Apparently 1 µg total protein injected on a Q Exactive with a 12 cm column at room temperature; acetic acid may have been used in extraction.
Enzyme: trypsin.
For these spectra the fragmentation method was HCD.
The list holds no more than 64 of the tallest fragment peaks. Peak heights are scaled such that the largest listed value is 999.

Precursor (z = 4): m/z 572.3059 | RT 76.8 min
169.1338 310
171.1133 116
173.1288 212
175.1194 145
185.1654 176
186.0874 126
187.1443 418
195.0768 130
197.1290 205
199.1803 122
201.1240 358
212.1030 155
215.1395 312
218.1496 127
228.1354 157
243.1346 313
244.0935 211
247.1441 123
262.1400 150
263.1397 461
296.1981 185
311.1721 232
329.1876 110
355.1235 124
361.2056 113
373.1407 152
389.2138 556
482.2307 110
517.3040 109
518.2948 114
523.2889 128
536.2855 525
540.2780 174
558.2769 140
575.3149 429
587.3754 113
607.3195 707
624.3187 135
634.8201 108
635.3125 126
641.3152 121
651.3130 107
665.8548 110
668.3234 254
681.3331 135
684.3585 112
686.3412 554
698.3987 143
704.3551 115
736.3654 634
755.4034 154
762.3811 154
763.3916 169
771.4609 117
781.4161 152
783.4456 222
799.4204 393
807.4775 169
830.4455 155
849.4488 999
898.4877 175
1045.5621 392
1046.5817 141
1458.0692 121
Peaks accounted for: 218.15 y2 +AK | 389.21 y4 +GN | 536.29 y5 +F | 607.32 y6 +A | 736.37 y7 +E | 849.45 y8 +L | 1045.56 y10 +PV | 523.29 y10++ | 201.12 b2 +VT | 558.28 b5 +LED | 686.34 b6 +Q | 799.42 b7 +I | 898.49 b8 +V | 296.20 b3-H2O | 668.32 b6-H2O | 781.42 b7-H2O | 173.13 a2 | 169.13 internal-PV-CO | 186.09 internal-NA | 187.14 internal-TL-CO | 197.13 internal-PV | 212.10 internal-NP | 215.14 internal-TL | 228.14 internal-VQ | 243.13 internal-LE | 244.09 internal-DQ | 311.17 internal-NPV
Interpretation: VTLEDQIVQTNPVLEAFGNAK
P(correct): 0.99
Runners-up: none close
PTMs: none; Molecular formula: C101H164N26O34; Monoisotopic mass: 2285.1903 Da; Precursor error: +1.8 ppm; Explained intensity: 62%; Neutral mass: 2285.194 Da; Residues whose order the peaks leave open: V1-T2, L3-D5, Q9-N11, P12-V13, G18-N19, A20-K21